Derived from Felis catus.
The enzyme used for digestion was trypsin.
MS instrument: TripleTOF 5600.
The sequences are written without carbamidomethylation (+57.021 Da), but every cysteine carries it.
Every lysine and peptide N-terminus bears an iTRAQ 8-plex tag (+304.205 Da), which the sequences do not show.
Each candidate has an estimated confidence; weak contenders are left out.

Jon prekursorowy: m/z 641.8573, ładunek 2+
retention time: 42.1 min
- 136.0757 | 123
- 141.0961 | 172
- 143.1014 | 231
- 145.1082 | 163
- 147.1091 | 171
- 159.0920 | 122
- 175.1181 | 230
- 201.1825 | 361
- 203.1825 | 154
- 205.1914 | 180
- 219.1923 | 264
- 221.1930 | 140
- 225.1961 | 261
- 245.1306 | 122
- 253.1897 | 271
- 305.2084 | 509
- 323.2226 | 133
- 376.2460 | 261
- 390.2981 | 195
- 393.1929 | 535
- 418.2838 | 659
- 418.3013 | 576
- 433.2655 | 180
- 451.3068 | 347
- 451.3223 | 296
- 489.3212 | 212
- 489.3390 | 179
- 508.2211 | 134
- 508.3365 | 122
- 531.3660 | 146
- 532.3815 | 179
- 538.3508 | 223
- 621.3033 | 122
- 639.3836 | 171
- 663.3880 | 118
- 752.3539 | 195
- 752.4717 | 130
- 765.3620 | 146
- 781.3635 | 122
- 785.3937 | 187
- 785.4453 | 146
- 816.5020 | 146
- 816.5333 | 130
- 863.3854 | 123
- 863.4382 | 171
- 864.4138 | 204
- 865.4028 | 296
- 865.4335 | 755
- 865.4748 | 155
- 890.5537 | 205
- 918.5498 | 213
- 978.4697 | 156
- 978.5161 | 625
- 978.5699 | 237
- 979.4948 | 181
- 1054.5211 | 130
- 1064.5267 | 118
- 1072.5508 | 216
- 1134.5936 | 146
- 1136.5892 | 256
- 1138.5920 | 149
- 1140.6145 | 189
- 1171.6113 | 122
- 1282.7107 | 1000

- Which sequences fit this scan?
  ILMLDMSR
Confidence in the match: 99%

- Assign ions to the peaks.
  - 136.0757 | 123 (unknown)
- 141.0961 | 172 (unknown)
- 143.1014 | 231 (unknown)
- 145.1082 | 163 (unknown)
- 147.1091 | 171 (unknown)
- 159.0920 | 122 (unknown)
- 175.1181 | 230 (y1)
- 201.1825 | 361 (unknown)
- 203.1825 | 154 (unknown)
- 205.1914 | 180 (unknown)
- 219.1923 | 264 (unknown)
- 221.1930 | 140 (unknown)
- 225.1961 | 261 (unknown)
- 245.1306 | 122 (y2-NH3)
- 253.1897 | 271 (unknown)
- 305.2084 | 509 (unknown)
- 323.2226 | 133 (unknown)
- 376.2460 | 261 (unknown)
- 390.2981 | 195 (a1)
- 393.1929 | 535 (y3)
- 418.2838 | 659 (unknown)
- 418.3013 | 576 (b1)
- 433.2655 | 180 (unknown)
- 451.3068 | 347 (unknown)
- 451.3223 | 296 (unknown)
- 489.3212 | 212 (unknown)
- 489.3390 | 179 (unknown)
- 508.2211 | 134 (y4)
- 508.3365 | 122 (unknown)
- 531.3660 | 146 (unknown)
- 532.3815 | 179 (unknown)
- 538.3508 | 223 (unknown)
- 621.3033 | 122 (y5)
- 639.3836 | 171 (unknown)
- 663.3880 | 118 (unknown)
- 752.3539 | 195 (y6)
- 752.4717 | 130 (unknown)
- 765.3620 | 146 (unknown)
- 781.3635 | 122 (unknown)
- 785.3937 | 187 (unknown)
- 785.4453 | 146 (unknown)
- 816.5020 | 146 (unknown)
- 816.5333 | 130 (unknown)
- 863.3854 | 123 (unknown)
- 863.4382 | 171 (unknown)
- 864.4138 | 204 (unknown)
- 865.4028 | 296 (unknown)
- 865.4335 | 755 (y7)
- 865.4748 | 155 (unknown)
- 890.5537 | 205 (b5)
- 918.5498 | 213 (unknown)
- 978.4697 | 156 (unknown)
- 978.5161 | 625 (unknown)
- 978.5699 | 237 (unknown)
- 979.4948 | 181 (unknown)
- 1054.5211 | 130 (unknown)
- 1064.5267 | 118 (unknown)
- 1072.5508 | 216 (unknown)
- 1134.5936 | 146 (unknown)
- 1136.5892 | 256 (unknown)
- 1138.5920 | 149 (unknown)
- 1140.6145 | 189 (unknown)
- 1171.6113 | 122 (unknown)
- 1282.7107 | 1000 (unknown)

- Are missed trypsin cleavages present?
  There are none.

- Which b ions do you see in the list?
  b1 and b5.

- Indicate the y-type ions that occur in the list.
  y1, y3, y4, y5, y6 and y7.